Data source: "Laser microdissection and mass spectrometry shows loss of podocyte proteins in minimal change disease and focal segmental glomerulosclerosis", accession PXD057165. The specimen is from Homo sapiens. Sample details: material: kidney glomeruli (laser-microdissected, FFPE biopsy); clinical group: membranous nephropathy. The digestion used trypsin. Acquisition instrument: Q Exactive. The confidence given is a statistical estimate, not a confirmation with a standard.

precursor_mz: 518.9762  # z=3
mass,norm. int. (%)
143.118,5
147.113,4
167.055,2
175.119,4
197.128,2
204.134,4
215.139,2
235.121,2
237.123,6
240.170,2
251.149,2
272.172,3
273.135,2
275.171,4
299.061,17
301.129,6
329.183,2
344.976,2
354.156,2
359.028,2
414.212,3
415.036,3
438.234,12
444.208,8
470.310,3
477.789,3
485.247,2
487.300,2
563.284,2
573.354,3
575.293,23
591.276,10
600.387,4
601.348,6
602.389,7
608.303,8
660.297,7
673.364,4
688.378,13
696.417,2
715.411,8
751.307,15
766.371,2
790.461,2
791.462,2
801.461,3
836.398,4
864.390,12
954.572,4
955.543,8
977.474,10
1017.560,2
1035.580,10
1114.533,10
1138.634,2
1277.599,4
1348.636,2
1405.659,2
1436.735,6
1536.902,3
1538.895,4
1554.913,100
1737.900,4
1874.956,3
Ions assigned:
- y1 +R, 175.12
- y4 +QLA, 487.30
- y5 +I, 600.39
- y6 +D, 715.41
- y8 +PK(me), 954.57
- y8^2, 477.79
- b4, 470.31
- b5 +M, 601.35
- b8 +PK(me)D, 955.54
- a5, 573.35
- parent, 1554.91
Best match: RVTIMPK(me)DIQLAR (40%)
Measured neutral mass: 1553.907 Da